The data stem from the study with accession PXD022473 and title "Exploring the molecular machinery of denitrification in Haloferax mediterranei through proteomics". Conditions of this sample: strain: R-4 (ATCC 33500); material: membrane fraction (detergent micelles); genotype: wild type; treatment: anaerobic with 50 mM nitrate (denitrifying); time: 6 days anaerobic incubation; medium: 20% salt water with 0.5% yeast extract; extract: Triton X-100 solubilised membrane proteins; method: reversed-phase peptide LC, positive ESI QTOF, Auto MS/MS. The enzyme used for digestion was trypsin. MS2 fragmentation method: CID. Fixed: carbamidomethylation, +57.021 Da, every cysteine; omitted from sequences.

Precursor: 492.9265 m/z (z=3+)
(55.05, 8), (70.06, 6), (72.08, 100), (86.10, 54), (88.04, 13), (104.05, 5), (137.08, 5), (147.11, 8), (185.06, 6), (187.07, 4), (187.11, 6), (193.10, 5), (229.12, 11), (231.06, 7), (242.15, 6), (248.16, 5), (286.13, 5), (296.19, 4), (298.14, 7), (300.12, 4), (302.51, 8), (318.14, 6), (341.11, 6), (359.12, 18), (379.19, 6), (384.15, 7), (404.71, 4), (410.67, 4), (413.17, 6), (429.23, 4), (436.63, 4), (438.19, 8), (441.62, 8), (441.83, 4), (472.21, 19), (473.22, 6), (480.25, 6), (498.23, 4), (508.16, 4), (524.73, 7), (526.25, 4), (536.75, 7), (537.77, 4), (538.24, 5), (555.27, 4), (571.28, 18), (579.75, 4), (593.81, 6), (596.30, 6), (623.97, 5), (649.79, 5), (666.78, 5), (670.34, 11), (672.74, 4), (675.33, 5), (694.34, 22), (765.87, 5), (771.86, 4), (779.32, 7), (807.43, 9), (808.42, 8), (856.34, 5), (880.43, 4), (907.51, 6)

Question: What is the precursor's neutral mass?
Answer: Using (m/z − 1.00728) × 3, the mass is 1475.758 Da.

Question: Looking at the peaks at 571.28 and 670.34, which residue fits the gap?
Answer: A gap of 99.06 fits valine (V), residue mass 99.07.

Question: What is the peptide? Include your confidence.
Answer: DDAGLVVLDVTMTK
P(correct): 0.99

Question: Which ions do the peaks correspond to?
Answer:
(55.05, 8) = ?, (70.06, 6) = ?, (72.08, 100) = immonium V, (86.10, 54) = immonium L/I, (88.04, 13) = a1, (104.05, 5) = immonium M, (137.08, 5) = ?, (147.11, 8) = y1, (185.06, 6) = ?, (187.07, 4) = DA internal, (187.11, 6) = ?, (193.10, 5) = ?, (229.12, 11) = LD internal, (231.06, 7) = b2, (242.15, 6) = ?, (248.16, 5) = y2, (286.13, 5) = ?, (296.19, 4) = ?, (298.14, 7) = ?, (300.12, 4) = ?, (302.51, 8) = ?, (318.14, 6) = ?, (341.11, 6) = b4-H2O, (359.12, 18) = b4, (379.19, 6) = y3, (384.15, 7) = ?, (404.71, 4) = ?, (410.67, 4) = ?, (413.17, 6) = ?, (429.23, 4) = ?, (436.63, 4) = ?, (438.19, 8) = ?, (441.62, 8) = ?, (441.83, 4) = ?, (472.21, 19) = b5, (473.22, 6) = ?, (480.25, 6) = y4, (498.23, 4) = ?, (508.16, 4) = ?, (524.73, 7) = ?, (526.25, 4) = ?, (536.75, 7) = ?, (537.77, 4) = ?, (538.24, 5) = ?, (555.27, 4) = ?, (571.28, 18) = b6, (579.75, 4) = ?, (593.81, 6) = ?, (596.30, 6) = ?, (623.97, 5) = ?, (649.79, 5) = ?, (666.78, 5) = ?, (670.34, 11) = b7, (672.74, 4) = ?, (675.33, 5) = ?, (694.34, 22) = y6, (765.87, 5) = ?, (771.86, 4) = ?, (779.32, 7) = ?, (807.43, 9) = y7, (808.42, 8) = ?, (856.34, 5) = ?, (880.43, 4) = b9-H2O, (907.51, 6) = ?